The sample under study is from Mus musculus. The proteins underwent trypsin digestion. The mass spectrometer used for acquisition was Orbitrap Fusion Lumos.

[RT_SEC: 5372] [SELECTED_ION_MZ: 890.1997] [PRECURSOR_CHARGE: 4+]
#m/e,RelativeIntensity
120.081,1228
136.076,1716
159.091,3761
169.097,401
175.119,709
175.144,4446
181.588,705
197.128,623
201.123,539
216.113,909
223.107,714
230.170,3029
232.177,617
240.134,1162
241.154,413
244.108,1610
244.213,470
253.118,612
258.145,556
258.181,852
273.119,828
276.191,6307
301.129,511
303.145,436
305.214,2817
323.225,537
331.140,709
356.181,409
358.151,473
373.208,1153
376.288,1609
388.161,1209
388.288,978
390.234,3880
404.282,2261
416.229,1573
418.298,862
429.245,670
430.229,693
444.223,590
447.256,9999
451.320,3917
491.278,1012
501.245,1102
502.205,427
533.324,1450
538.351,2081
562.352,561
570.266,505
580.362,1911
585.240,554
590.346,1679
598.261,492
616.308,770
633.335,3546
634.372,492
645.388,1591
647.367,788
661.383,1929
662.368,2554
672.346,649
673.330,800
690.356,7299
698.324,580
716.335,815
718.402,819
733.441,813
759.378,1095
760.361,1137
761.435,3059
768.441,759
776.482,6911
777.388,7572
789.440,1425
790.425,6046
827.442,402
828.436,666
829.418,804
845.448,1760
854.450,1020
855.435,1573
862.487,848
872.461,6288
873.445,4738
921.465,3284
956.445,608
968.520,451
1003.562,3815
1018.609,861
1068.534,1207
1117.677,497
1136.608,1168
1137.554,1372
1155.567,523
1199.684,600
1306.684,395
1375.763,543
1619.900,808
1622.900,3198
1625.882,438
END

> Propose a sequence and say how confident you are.
[TMTpro]-GEVAEMFSYEESNPK[TMTpro]DPAAETESK[TMTpro] (0.99)

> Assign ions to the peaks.
immonium F at 120.08, immonium Y at 136.08, tag ion at 305.21, y1 at 451.32, b2 at 491.28, y2 at 538.35, a3 at 562.35, b3 at 590.35, b4 at 661.38, y4 at 768.44, b5 at 790.43, b6 at 921.47, y6 at 968.52, b7 at 1068.53, y8 at 1136.61, b8-18 at 1137.55, b8 at 1155.57

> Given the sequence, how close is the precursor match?
Taking 890.1998 as the calculated m/z, the error equals -0.1 ppm.